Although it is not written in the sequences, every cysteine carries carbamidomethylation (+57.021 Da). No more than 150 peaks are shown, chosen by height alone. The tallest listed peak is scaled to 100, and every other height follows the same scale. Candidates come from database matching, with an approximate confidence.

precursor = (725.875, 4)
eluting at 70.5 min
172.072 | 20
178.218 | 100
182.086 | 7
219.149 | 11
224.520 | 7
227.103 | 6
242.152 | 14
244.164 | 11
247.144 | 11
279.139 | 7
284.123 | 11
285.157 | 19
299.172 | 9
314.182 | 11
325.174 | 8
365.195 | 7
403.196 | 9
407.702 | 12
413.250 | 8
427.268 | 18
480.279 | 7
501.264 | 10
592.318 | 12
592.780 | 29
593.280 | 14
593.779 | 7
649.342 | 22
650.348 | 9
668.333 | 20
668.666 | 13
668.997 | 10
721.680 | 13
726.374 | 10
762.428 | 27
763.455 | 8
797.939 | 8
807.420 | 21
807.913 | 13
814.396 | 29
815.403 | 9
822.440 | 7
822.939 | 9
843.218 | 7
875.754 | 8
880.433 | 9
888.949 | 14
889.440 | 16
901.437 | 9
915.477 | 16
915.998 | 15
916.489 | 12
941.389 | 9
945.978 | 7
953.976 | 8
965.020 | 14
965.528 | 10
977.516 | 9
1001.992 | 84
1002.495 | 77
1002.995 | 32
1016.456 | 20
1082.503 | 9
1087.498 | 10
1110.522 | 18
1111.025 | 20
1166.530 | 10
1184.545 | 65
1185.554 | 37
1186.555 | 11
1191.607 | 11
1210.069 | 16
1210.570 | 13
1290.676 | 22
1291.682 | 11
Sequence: HNINIGITNVDVK[+114.0429]AIPADSPTDQEPK, 0.99
Mods: a diglycine remnant of ubiquitin on K13
Formula: C124H202N36O44
Calculated mass: 2899.4676 Da
Intensity explained: 39%
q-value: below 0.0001
Source protein: Choline/ethanolamine transporter FLVCR1 (FLVCR1, Q9Y5Y0)
Protein positions: 518-543
Protein's organism: Homo sapiens
Neutral mass: 2899.471 Da
Peak assignments:
ion	m/z
y2	244.164
y4	501.264
y7	814.396
y7 2+	407.702
y8	901.437
y9	1016.456
y10	1087.498
y11	1184.545
y11 2+	592.780
b3	365.195
b5	592.318
b6	649.342
b6 2+	325.174
b7	762.428
b9	977.516
b11	1191.607
b12	1290.676
y11-H2O	1166.530
y17-NH3 2+	953.976
internal PAD	284.123
internal NIG	285.157
internal VK[+114.0429]A	413.250
internal K[+114.0429]AI	427.268
y11 2+ M+1	593.280
y11 2+ M+2	593.779
b6 M+1	650.348
y7 M+1	815.403
y11 M+1	1185.554
y11 M+2	1186.555
b12 M+1	1291.682

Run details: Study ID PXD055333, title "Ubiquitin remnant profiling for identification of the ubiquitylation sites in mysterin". The sample under study is from Homo sapiens. Digestion protease: trypsin. Instrument and fragmentation method: Orbitrap Fusion Lumos, HCD.